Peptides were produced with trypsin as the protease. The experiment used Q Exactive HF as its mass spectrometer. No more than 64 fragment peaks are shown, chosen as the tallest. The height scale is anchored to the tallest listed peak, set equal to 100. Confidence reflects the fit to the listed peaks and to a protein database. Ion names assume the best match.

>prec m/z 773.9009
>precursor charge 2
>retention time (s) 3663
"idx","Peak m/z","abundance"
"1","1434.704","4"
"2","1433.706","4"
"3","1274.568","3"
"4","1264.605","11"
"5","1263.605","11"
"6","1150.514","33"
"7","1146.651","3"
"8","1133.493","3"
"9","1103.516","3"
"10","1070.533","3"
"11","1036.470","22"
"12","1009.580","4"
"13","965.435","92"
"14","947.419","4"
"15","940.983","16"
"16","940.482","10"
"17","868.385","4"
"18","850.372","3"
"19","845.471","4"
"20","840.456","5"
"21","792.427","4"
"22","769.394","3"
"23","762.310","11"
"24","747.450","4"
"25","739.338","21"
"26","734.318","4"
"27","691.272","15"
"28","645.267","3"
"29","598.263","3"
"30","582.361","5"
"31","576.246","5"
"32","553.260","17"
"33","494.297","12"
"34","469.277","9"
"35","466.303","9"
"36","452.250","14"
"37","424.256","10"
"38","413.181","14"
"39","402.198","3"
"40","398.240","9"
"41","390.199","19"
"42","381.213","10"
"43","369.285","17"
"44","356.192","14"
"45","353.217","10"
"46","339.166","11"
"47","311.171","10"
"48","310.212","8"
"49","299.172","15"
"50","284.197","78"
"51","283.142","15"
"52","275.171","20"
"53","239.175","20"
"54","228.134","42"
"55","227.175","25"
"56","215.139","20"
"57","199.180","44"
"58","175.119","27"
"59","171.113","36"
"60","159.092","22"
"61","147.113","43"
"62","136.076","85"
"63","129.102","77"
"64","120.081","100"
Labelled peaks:
- 147.113: y_1
- 275.171: y_3
- 390.199: y_4
- 553.260: y_5
- 739.338: y_6
- 868.385: y_7
- 965.435: y_8
- 1036.470: y_9
- 1150.514: y_10
- 1263.605: y_11
- 1433.706: y_13
- 171.113: b_2
- 284.197: b_3
- 582.361: b_6
- 129.102: y_1-H2O
- 850.372: y_7-H2O
- 947.419: y_8-H2O
- 1133.493: y_10-NH3
- 494.297: b_5-NH3
- 199.180: internal II-CO
- 227.175: internal II
- 228.134: internal IN
- 283.142: internal NAP
- 299.172: internal INA
- 398.240: internal GIIN
- 413.181: internal PQ[+0.9840]W
- 576.246: internal PQ[+0.9840]WY
- 691.272: internal PQ[+0.9840]WYD
- 762.310: internal PQ[+0.9840]WYDA
- 136.076: Y immonium
- 159.092: W immonium
- 1264.605: y_11 13C
- 1434.704: y_13 13C
What it could be:
#1 IGIINAPQ[+0.9840]WYDAGK, probability 99%
Mods: deamidation on Q8
Formula: C72H107N17O21
Precursor error: +2.9 ppm
Bond coverage: 12 of 13
Order taken from the database: A12-G13